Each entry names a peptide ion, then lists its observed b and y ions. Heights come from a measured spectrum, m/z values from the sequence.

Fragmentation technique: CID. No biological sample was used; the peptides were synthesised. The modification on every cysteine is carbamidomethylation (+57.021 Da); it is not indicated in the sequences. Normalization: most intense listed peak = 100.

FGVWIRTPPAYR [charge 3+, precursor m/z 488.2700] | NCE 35
205.097 <19> [b2] / 253.640 <3> [y4++] / 302.166 <14> [y5++] / 304.166 <12> [b3] / 352.690 <2> [y6++] / 380.219 <5> [b6++] / 409.219 <3> [y3] / 430.741 <21> [y7++] / 479.269 <9> [b8++] / 506.272 <17> [y4]
580.322 <100> [y9++] / 603.329 <16> [b5] / 629.856 <40> [y10++] / 658.367 <42> [y11++] / 704.373 <6> [y6] / 860.478 <5> [b7]

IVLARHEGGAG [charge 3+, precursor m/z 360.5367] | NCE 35
213.160 <11> [b2] / 326.244 <7> [b3] / 377.683 <2> [y8++] / 397.281 <3> [b4] / 434.225 <100> [y9++] / 467.267 <11> [b9++] / 483.759 <39> [y10++] / 502.785 <30> [b10++]

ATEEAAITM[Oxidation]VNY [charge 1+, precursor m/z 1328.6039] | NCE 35
395.193 <2> [y3] / 431.177 <2> [b4] / 502.214 <3> [b5] / 542.228 <3> [y4] / 573.251 <13> [b6] / 643.276 <28> [y5] / 686.336 <34> [b7] / 756.360 <13> [y6] / 787.383 <15> [b8] / 827.397 <12> [y7]
898.434 <16> [y8] / 934.419 <38> [b9] / 1027.476 <4> [y9] / 1033.487 <100> [b10] / 1147.530 <48> [b11] / 1156.519 <3> [y10]

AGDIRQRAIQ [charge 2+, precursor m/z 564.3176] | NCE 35
386.233 <1> [y6++] / 399.222 <4> [b7++] / 434.741 <9> [b8++] / 442.775 <100> [y7++] / 487.299 <1> [y4] / 491.283 <13> [b9++] / 500.288 <10> [y8++] / 513.278 <2> [b5] / 528.799 <2> [y9++] / 615.357 <4> [y5]
797.438 <1> [b7]

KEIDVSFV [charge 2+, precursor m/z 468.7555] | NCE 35
265.155 <23> [y2] / 352.187 <39> [y3] / 371.229 <12> [b3] / 410.216 <8> [b7++] / 451.255 <9> [y4] / 486.256 <6> [b4] / 566.282 <8> [y5] / 585.324 <73> [b5] / 672.356 <39> [b6] / 679.366 <2> [y6]
819.425 <100> [b7]

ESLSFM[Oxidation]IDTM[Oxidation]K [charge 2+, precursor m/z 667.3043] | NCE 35
217.082 <2> [b2] / 294.148 <16> [y2] / 312.157 <16> [y5++] / 330.166 <3> [b3] / 395.196 <37> [y3] / 417.198 <5> [b4] / 459.209 <11> [y7++] / 502.725 <39> [y8++] / 510.223 <97> [y4] / 559.267 <52> [y9++]
564.266 <4> [b5] / 602.783 <7> [y10++] / 623.307 <65> [y5] / 711.302 <5> [b6] / 770.342 <100> [y6] / 824.386 <12> [b7] / 917.411 <70> [y7] / 939.413 <17> [b8] / 1004.443 <76> [y8] / 1040.460 <2> [b9]
1117.527 <10> [y9] / 1187.496 <6> [b10]

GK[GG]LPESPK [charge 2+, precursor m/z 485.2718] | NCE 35
244.166 <7> [y2] / 300.167 <24> [b2] / 331.198 <12> [y3] / 413.251 <60> [b3] / 456.761 <14> [y7++] / 460.240 <2> [y4] / 557.293 <100> [y5] / 639.346 <7> [b5] / 670.377 <80> [y6] / 726.378 <7> [b6]

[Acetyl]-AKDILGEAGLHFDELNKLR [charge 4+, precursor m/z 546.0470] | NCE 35
175.119 <3> [y1] / 208.653 <1> [y3++] / 215.147 <2> [y5+++] / 235.634 <1> [b4++] / 242.150 <3> [b2] / 258.161 <2> [y6+++] / 265.674 <4> [y4++] / 288.203 <17> [y2] / 292.176 <1> [b5++] / 296.503 <1> [y7+++]
320.687 <3> [b6++] / 322.216 <9> [y5++] / 357.177 <15> [b3] / 383.208 <3> [b11+++] / 385.208 <4> [b7++] / 386.737 <28> [y6++] / 391.212 <16> [y9+++] / 416.298 <15> [y3] / 420.727 <4> [b8++] / 428.907 <7> [y10+++]
432.231 <2> [b12+++] / 444.251 <5> [y7++] / 447.914 <16> [y11+++] / 449.237 <3> [b9++] / 470.261 <41> [b4] / 471.593 <100> [y12+++] / 513.588 <17> [b14+++] / 514.607 <13> [y13+++] / 517.785 <95> [y8++] / 530.341 <28> [y4]
533.614 <54> [y14+++] / 571.309 <34> [y15+++] / 574.309 <5> [b11++] / 583.345 <14> [b5] / 586.315 <58> [y9++] / 589.297 <2> [b16+++] / 609.004 <8> [y16+++] / 631.995 <3> [b17+++] / 640.366 <10> [b6] / 643.425 <19> [y5]
647.843 <38> [b12++] / 669.690 <8> [b18+++] / 671.367 <75> [y11++] / 690.044 <27> [y18+++] / 705.357 <29> [b13++] / 706.886 <72> [y12++] / 769.409 <33> [b7] / 769.878 <17> [b14++] / 771.407 <17> [y13++] / 772.468 <11> [y6]
799.918 <94> [y14++] / 826.420 <4> [b15++] / 840.446 <2> [b8] / 856.460 <34> [y15++] / 883.441 <2> [b16++] / 887.495 <4> [y7] / 897.468 <7> [b9] / 970.515 <1> [y17++] / 1010.552 <1> [b10] / 1034.563 <2> [y8]

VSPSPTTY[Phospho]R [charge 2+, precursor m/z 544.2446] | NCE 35
359.152 <2> [y5++] / 371.193 <1> [b4] / 451.194 <100> [y7++] / 494.710 <8> [y8++] / 717.297 <7> [y5] / 901.382 <4> [y7]

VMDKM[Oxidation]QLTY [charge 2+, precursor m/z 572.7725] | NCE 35
182.081 <14> [y1] / 231.116 <13> [b2] / 237.623 <3> [b4++] / 283.129 <46> [y2] / 346.143 <7> [b3] / 375.170 <2> [b6++] / 396.213 <5> [y3] / 431.712 <10> [b7++] / 457.718 <2> [y7++] / 474.238 <25> [b4]
482.236 <100> [b8++] / 523.238 <16> [y8++] / 524.271 <6> [y4] / 621.273 <4> [b5] / 671.307 <3> [y5] / 749.332 <14> [b6] / 799.402 <9> [y6] / 862.416 <71> [b7] / 914.429 <63> [y7] / 963.464 <27> [b8]
1045.469 <3> [y8]